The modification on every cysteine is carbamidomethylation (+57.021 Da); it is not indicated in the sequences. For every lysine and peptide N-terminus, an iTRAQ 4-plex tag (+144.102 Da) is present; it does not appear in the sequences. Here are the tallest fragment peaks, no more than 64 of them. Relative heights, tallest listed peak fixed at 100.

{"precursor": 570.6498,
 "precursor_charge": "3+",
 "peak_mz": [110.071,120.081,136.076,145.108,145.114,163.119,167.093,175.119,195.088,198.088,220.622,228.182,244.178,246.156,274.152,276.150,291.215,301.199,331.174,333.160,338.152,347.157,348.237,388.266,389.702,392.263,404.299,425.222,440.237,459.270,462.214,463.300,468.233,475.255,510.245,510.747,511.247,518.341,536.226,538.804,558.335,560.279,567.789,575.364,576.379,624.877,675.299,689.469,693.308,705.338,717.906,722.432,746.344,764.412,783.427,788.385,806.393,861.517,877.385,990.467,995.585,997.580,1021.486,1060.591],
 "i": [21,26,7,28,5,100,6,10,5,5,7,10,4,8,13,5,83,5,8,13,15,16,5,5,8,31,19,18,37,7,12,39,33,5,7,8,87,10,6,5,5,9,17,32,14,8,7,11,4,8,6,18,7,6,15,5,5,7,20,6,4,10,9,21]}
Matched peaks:
291.215: y1 +K
392.263: y2 +T
463.300: y3 +A
576.379: y4 +I
689.469: y5 +L
861.517: y7 +GD
624.877: y9²⁺ +KD
717.906: y11²⁺ +AD
276.150: b1 +M
462.214: b3 +AD
425.222: b5²⁺ +KD
1021.486: b7 +GD
511.247: b7²⁺
567.789: b8²⁺ +L
459.270: int ADK
560.279: int DKDG
145.108: intact tag
Likeliest peptide: MADKDGDLIATK
Certainty: fairly high
Elemental formula: C65[13C]9H128N17[15N]3O23S
Explained intensity: 39%
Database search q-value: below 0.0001
Organism: Mus musculus
Observed mass: 1708.928 Da

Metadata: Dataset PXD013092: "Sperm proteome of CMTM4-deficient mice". Organism of origin: Mus musculus. Recorded for this sample: material: sperm; itraq mix: Cmtm4 knockout and wild type. Enzyme used for proteolysis: trypsin. Source instrument: Q Exactive.